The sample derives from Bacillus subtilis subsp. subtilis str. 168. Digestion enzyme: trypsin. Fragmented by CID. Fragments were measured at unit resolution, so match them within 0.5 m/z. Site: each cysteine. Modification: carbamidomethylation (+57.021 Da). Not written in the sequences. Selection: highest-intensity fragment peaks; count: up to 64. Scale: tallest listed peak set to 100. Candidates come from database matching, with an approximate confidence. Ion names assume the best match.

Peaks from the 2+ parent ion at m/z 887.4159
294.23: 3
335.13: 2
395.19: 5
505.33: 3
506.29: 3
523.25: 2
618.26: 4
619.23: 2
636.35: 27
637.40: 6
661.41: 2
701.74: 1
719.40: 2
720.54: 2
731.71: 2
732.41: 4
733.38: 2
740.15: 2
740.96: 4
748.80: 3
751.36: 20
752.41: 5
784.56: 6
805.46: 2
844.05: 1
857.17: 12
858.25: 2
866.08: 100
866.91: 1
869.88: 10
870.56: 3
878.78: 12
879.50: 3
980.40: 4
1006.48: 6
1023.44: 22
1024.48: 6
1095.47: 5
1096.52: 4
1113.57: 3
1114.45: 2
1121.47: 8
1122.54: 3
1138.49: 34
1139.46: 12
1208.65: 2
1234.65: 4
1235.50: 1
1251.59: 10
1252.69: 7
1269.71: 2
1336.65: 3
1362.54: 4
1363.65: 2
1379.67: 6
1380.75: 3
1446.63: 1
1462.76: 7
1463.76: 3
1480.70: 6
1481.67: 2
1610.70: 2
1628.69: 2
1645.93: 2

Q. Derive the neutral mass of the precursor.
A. Neutral mass: 1772.817 Da; formula: (m/z − 1.00728) × 2.

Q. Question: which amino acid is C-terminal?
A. That is lysine (K).

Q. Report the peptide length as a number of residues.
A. 15 amino acid residues.

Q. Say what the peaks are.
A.
294.23 y2
335.13 b3
395.19 y3
523.25 y4
636.35 y5
637.40 y5+i
661.41 b6
748.80 y13^2
751.36 y6
752.41 y6+i
784.56 y14^2
1006.48 b9-NH3
1023.44 b9
1024.48 b9+i
1095.47 y9-H2O
1113.57 y9
1114.45 y9+i
1121.47 b10-NH3
1122.54 b10-NH3+i
1138.49 b10
1139.46 b10+i
1234.65 b11-NH3
1235.50 b11-NH3+i
1251.59 b11
1252.69 b11+i
1362.54 b12-NH3
1363.65 b12-NH3+i
1379.67 b12
1380.75 b12+i
1462.76 b13-H2O
1480.70 b13
1481.67 b13+i
1610.70 b14-NH3

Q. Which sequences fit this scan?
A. (+43.01)-YAGAVRSCDDIQTFK (confidence 90%)

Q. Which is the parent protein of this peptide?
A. Glutamine synthetase (glnA, P12425), residues 201 to 215.

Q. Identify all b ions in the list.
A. b3, b6, b9, b10, b11, b12 and b13.